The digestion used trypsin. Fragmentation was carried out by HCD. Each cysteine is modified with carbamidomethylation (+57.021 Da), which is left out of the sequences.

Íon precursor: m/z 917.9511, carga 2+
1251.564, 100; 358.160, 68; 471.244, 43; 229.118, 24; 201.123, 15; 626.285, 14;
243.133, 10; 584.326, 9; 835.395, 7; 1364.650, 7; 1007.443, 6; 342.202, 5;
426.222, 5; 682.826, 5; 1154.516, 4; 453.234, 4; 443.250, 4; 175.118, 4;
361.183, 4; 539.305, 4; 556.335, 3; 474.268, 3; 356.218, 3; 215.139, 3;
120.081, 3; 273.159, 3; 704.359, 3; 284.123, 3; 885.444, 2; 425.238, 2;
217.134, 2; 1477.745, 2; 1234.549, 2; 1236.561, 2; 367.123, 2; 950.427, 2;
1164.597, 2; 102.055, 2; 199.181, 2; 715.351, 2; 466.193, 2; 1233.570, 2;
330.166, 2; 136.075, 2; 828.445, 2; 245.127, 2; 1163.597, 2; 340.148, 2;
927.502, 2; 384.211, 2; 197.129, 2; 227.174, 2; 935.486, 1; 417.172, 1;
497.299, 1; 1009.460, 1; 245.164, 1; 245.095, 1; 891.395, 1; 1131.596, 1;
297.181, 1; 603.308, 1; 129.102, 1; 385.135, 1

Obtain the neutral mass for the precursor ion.
Take the m/z, subtract 1.00728, multiply what remains by 2, and you get 1833.888 Da.

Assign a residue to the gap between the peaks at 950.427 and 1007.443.
Gap of 57.016 observed, consistent with residue mass 57.021 for glycine (G).

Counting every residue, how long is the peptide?
It has 16 residues.

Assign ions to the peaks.
y1 +R at 175.118, y3 +GE at 361.183, y4 +I at 474.268, y5 +E at 603.308, y6 +T at 704.359, y7 +M at 835.395, y8 +D at 950.427, y9 +G at 1007.443, y10 +F at 1154.516, y11 +P at 1251.564, y11²⁺ at 626.285, y12 +L at 1364.650, y12²⁺ at 682.826, y13 +L at 1477.745, b2 +DL at 229.118, b3 +E at 358.160, b4 +L at 471.244, b5 +L at 584.326, b7 +PF at 828.445, y11-NH3 at 1234.549, b3-H2O at 340.148, b4-H2O at 453.234, a2 at 201.123, a3 at 330.166, a4 at 443.250, a5 at 556.335, internal LL-CO at 199.181, internal LE-CO at 215.139, internal PF-CO at 217.134, internal LL at 227.174, internal LE at 243.133, internal PF at 245.127, internal LEL at 356.218, imm. E at 102.055, imm. F at 120.081

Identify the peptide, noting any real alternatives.
DLELLPFGDMTEIGER 99%

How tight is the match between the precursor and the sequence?
Expected m/z 917.9482; deviation +3.1 ppm.

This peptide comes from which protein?
ATP-binding cassette sub-family C member 11 (ABCC11, Q96J66), residues 615 to 630.

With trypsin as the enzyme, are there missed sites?
There are none.

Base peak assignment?
The signal at m/z 1251.564 corresponds to y11, namely the last 11 residues (PFGDMTEIGER), charge 1+.